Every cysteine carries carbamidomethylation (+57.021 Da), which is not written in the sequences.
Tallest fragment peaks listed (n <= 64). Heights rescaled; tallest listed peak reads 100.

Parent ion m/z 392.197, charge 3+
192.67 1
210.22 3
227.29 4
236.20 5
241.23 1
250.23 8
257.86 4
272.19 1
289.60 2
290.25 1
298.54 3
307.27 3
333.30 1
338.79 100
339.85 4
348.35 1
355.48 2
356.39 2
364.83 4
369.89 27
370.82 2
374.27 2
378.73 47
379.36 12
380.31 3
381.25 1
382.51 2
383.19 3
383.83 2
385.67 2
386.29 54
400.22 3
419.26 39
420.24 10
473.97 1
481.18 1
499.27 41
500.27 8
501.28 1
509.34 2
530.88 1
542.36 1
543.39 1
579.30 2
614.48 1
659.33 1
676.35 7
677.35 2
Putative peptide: ARSPSPCPFR (almost certain, 99%)
Calculated mass: 1173.5713 Da; Matched intensity: 80%; Order not fixed by the main ion series: A1-S5, P8-R10
Marked peaks: 250.23 -> b5++; 338.79 -> y5++; 369.89 -> b7-H2O++; 378.73 -> b7++; 386.29 -> precursor-H2O+++; 419.26 -> y3; 420.24 -> y3 isotope; 499.27 -> b5; 500.27 -> b5 isotope; 579.30 -> y4; 676.35 -> y5; 677.35 -> y5 isotope

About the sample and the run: Conditions of this sample: run type: standard; material: synthetic tryptic peptide pool. Instrument = Orbitrap Fusion ETD; fragmentation = CID. Low-resolution MS/MS; allow 0.5 m/z on fragment masses. Source: synthetic peptides.